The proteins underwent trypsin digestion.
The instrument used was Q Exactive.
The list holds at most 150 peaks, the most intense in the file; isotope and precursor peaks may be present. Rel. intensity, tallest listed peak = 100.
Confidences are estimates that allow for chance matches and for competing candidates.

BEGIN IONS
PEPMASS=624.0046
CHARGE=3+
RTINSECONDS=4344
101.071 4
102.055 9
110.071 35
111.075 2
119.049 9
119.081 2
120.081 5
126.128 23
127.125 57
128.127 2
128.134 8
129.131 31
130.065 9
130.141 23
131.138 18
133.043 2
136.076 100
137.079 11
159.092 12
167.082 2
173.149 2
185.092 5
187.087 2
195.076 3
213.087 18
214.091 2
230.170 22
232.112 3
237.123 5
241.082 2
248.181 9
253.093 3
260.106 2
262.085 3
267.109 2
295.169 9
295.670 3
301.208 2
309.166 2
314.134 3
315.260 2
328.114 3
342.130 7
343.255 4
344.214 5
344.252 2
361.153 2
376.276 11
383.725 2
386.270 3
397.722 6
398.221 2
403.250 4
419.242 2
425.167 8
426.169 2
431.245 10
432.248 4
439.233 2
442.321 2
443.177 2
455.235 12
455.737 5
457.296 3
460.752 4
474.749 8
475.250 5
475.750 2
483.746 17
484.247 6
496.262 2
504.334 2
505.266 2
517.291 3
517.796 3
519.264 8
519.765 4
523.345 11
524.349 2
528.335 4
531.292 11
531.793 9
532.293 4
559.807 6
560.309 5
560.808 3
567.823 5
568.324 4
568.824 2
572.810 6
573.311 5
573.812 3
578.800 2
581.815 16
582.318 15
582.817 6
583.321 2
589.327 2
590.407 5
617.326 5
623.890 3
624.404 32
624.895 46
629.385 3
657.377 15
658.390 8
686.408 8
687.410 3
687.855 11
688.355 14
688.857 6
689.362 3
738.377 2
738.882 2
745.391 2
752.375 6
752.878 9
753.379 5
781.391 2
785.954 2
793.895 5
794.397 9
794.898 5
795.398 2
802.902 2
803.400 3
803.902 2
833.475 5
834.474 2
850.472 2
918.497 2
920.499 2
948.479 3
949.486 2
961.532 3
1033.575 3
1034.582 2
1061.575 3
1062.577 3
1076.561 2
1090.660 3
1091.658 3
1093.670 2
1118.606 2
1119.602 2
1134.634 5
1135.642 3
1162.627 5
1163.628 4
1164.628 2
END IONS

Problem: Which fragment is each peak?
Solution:
mz,ion
376.28,y1 +K[TMT6plex]
523.35,y2 +F
686.41,y3 +Y
833.48,y4 +F
961.53,y6 +GA
1076.56,y7 +D
343.26,b1 +[TMT6plex]-L
457.30,b2 +N
528.34,b3 +A
657.38,b4 +E
397.72,b5++ +H
455.24,b6++ +D
483.75,b7++ +G
519.26,b8++ +A
948.48,b7-H2O
315.26,a1
629.39,a4
253.09,internal HD
267.11,internal EH
102.06,imm. E
110.07,imm. H
120.08,imm. F
136.08,imm. Y
230.17,tag ion
126.13,reporter
127.13,reporter
128.13,reporter
128.13,reporter
129.13,reporter
130.14,reporter
131.14,reporter
111.08,imm. H M+1
137.08,imm. Y M+1
398.22,b5++ M+1
455.74,b6++ M+1
484.25,b7++ M+1
519.77,b8++ M+1
524.35,y2 M+1
687.41,y3 M+1
834.47,y4 M+1
949.49,b7-H2O M+1

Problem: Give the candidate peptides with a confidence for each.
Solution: [TMT6plex]-LNAEHDGAFYFK[TMT6plex] (0.99)

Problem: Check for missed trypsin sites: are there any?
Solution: It has none.

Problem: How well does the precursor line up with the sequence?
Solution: The calculated m/z equals 624.0015; accordingly, the error equals +5.0 ppm.

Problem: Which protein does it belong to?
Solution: Kininogen-1 (KNG1, P01044), residues 288 to 299.

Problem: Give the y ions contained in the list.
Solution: y1, y2, y3, y4, y6 and y7.